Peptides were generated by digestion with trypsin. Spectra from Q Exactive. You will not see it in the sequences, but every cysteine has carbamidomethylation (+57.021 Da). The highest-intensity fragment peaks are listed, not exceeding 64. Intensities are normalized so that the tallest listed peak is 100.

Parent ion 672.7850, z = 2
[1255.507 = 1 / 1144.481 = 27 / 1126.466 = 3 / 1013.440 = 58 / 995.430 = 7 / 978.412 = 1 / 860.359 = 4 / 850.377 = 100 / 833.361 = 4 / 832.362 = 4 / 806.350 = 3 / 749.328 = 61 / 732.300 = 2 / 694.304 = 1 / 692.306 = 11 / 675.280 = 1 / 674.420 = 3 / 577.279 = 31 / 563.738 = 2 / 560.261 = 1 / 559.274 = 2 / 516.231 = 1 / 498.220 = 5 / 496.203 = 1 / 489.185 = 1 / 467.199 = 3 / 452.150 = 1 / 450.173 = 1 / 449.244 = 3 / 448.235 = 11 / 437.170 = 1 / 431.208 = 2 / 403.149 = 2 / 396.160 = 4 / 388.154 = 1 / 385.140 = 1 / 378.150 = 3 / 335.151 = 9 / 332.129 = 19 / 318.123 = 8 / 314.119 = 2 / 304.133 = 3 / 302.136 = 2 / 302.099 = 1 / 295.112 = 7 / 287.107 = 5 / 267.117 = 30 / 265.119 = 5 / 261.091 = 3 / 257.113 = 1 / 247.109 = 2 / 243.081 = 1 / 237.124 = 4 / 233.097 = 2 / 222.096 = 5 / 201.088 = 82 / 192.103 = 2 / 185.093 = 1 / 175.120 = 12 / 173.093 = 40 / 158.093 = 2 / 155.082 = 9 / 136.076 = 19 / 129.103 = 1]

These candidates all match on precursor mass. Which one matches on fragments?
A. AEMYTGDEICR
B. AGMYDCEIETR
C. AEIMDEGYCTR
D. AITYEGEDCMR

The peptide is AEMYTGDEICR (A). b and y ions with a match: 11 for A, 1 for B, 3 for C and 2 for D.

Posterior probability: 0.99
Interpreted peaks: y1 (175.12); y2 (335.15); y3 (448.24); y4 (577.28); y5 (692.31); y6 (749.33); y7 (850.38); y8 (1013.44); y9 (1144.48); b2 (201.09); b3 (332.13); y1-NH3 (158.09); y2-NH3 (318.12); y3-NH3 (431.21); y4-H2O (559.27); y5-NH3 (675.28); y6-NH3 (732.30); y7-H2O (832.36); y8-H2O (995.43); y8-H2O^2 (498.22); y9-H2O (1126.47); y9-H2O^2 (563.74); y10-H2O (1255.51); b3-H2O (314.12); a2 (173.09); a3 (304.13); int(EM-CO) (233.10); int(YT-CO) (237.12); int(EM-H2O) (243.08); int(YT-H2O) (247.11); int(EM) (261.09); int(YT) (265.12); int(MY-CO) (267.12); int(MY) (295.11); int(GDE) (302.10); int(MYT-H2O) (378.15); int(MYT) (396.16); int(TGDE) (403.15); int(YTGD) (437.17); imm(Y) (136.08)